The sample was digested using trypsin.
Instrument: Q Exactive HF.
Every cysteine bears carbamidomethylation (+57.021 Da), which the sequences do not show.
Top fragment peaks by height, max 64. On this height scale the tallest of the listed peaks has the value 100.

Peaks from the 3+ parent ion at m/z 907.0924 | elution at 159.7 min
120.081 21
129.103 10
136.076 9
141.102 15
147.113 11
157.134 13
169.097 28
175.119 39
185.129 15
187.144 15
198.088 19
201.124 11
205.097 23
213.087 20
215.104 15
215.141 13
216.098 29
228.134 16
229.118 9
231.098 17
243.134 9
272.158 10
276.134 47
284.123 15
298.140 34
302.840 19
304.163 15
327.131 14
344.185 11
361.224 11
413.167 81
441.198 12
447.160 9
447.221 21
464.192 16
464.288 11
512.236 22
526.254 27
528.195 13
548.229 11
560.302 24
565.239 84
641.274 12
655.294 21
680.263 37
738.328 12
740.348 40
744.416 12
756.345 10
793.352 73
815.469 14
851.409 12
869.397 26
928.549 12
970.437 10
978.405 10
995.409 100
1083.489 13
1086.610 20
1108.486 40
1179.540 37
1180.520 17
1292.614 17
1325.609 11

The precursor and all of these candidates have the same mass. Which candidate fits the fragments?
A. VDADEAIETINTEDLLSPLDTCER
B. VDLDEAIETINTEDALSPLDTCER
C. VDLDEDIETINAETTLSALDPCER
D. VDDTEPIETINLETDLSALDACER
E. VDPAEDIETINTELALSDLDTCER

E fits best. Tally of matched b and y ions: 7 for A, 7 for B, 4 for C, 4 for D and 15 for E.

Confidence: 0.99
Peak annotations:
- y8, 995.409
- y4, 565.239
- int DPAE, 413.167
- y6, 793.352
- y9, 1108.486
- b7, 740.348
- y1, 175.119
- y10, 1179.540
- y5, 680.263
- int PAE, 298.140
- int NT, 216.098
- int PA, 169.097
- int PAEDI, 526.254
- b8, 869.397
- b5, 512.236
- int PAEDIE, 655.294
- int DP, 213.087
- int NT-H2O, 198.088
- y11, 1292.614
- int ET, 231.098
- int IN, 228.134
- y3, 464.192
- int DPA, 284.123
- y2, 304.163
- int TI-CO, 187.144
- b2, 215.104
- int LA, 185.129
- int PA-CO, 141.102
- int TI, 215.141
- int LA-CO, 157.134
- int IET, 344.185
- int LS, 201.124
- int ALS, 272.158
- b9, 970.437
- int DI, 229.118
- int IE, 243.134
- y3-NH3, 447.160
Apparently also in the isolation window: VGDNDNLSALAAILGGADK (2+, m/z 907.47): y1 147.113, y5 447.221, y6 560.302, y10 928.549, y12 1086.610